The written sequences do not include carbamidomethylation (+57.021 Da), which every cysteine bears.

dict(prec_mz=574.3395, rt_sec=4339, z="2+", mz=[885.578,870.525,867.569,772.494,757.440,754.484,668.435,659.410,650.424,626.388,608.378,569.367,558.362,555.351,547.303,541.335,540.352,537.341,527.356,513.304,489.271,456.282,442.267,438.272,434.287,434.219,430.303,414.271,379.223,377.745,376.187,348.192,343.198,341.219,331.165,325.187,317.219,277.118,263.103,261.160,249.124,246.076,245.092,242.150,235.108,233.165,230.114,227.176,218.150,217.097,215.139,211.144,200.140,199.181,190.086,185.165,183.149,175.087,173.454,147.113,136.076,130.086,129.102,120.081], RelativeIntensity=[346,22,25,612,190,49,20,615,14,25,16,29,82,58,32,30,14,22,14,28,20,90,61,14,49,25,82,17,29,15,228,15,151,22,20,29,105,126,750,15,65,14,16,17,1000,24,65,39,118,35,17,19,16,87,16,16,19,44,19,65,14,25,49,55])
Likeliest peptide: DFLLTQLVAK
Posterior probability: 0.99
Not ruled out: none
Mods: none | Theoretical neutral mass: 1146.6649 Da | Cleavages seen: 8 of 9 | Source protein: DUF945 domain-containing protein (SMUL_0595, A0AA86AJI4) | Location: 73-82 | Protein's organism: Sulfurospirillum multivorans | Measured neutral mass: 1146.664 Da | Order not fixed by the main ion series: D1-F2
Ions assigned:
F immonium	120.081
y1-H2O	129.102
y1-NH3	130.086
y1	147.113
int. LL-CO	199.181
y2-H2O	200.140
int. LT	215.139
y2	218.150
int. LL	227.176
int. TQ	230.114
int. FL-CO	233.165
a2	235.108
int. QL	242.150
b2-H2O	245.092
int. FL	261.160
b2	263.103
y3	317.219
int. LTQ-H2O	325.187
int. QLV	341.219
int. LTQ	343.198
a3	348.192
b3	376.187
y7-H2O 2+	377.745
y4	430.303
y8-H2O 2+	434.287
int. TQLV	442.267
int. LLTQ	456.282
b4	489.271
y5-NH3	541.335
y5	558.362
y6	659.410
y7-H2O	754.484
y7	772.494
y8-H2O	867.569
y8	885.578
Likely interfering peptide: FEIPLIGMAR, charge 2, m/z 573.82; its peaks: b2 277.118, y4 434.219, y5 547.303, y7 757.440, y8 870.525

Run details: Species in the dataset: Sulfurospirillum multivorans and Sulfurospirillum cavolei NBRC 109482. Sample conditions: material: cells; extract: crude extract, short SDS gel cleanup. Cleavage enzyme: trypsin. Precursors were fragmented using HCD; instrument: Orbitrap Fusion.